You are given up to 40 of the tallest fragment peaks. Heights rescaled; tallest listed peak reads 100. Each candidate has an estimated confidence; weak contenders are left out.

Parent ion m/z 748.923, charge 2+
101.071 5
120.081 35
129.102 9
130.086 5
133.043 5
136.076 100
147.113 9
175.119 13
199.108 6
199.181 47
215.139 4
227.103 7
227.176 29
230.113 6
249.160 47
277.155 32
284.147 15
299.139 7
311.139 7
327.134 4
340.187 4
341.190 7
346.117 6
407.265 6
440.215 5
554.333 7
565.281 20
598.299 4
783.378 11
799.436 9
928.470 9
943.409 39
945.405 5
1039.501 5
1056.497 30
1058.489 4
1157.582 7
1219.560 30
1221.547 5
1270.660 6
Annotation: 147.113 [y1 +K]; 407.265 [y3 +FI]; 554.333 [y4 +F]; 799.436 [y7 +GST]; 928.470 [y8 +E]; 1157.582 [y10 +TQ]; 1270.660 [y11 +L]; 227.176 [b2 +LI]; 129.102 [y1-18]; 130.086 [y1-17]; 1039.501 [y9-17]; 199.181 [a2]; 101.071 [Q immonium]; 120.081 [F immonium]
Candidate: LILTQEGSTFFIK
Reliability: confident, 99%
Formula: C71H113N15O20; Bond coverage: 7 of 12; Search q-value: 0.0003; Source protein: Uncharacterized protein (TPE_0156, S5ZJE0); Protein positions: 31-43; Neutral mass: 1495.831 Da; Order not shown by the fragments: T4-Q5, G7-T9, F11-I12
Probably mixed in: IYYIC(cam)NAFFER, charge 2, m/z 748.36; its peaks: 175.119 [y1]; 277.155 [b2]; 440.215 [b3]; 598.299 [y4]; 783.378 [y6]; 943.409 [y7]; 1056.497 [y8]; 1219.560 [y9]

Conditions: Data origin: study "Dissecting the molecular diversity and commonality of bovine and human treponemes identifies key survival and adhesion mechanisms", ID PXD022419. Sample details: organism: Treponema pedis; material: cell pellet. The protease here was trypsin. MS instrument: Q Exactive.